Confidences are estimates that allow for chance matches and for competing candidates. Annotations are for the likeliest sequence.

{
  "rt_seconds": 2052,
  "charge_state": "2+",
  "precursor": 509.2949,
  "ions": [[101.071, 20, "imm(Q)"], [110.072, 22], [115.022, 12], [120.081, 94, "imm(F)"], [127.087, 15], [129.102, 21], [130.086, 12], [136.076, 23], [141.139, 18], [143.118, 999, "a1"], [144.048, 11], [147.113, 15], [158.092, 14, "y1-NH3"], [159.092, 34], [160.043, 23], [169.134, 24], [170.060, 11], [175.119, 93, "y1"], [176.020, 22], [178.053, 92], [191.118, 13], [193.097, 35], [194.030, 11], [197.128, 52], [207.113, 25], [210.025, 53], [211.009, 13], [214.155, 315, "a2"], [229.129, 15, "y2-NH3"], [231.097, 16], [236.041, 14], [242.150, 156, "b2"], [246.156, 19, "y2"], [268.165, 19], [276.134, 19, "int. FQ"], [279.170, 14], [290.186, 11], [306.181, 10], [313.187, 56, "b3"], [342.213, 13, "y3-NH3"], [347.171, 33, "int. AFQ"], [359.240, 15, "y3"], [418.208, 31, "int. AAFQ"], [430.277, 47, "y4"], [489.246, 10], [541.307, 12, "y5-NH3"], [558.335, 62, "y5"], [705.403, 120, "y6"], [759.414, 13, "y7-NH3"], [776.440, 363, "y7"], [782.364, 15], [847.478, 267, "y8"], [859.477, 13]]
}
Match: (cam)-IAAFQALAR (confidence 0.85)
Formula: C46H76N14O12
Mass error: -1.4 ppm
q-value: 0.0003
Measured neutral mass: 1016.575 Da
Order taken from the database: none

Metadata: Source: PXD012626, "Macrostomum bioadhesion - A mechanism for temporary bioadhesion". Sample from Macrostomum lignano. The sample: strain: DV1; material: adhesive footprints. The enzyme used for digestion was trypsin. Instrument and fragmentation method: Q Exactive, HCD.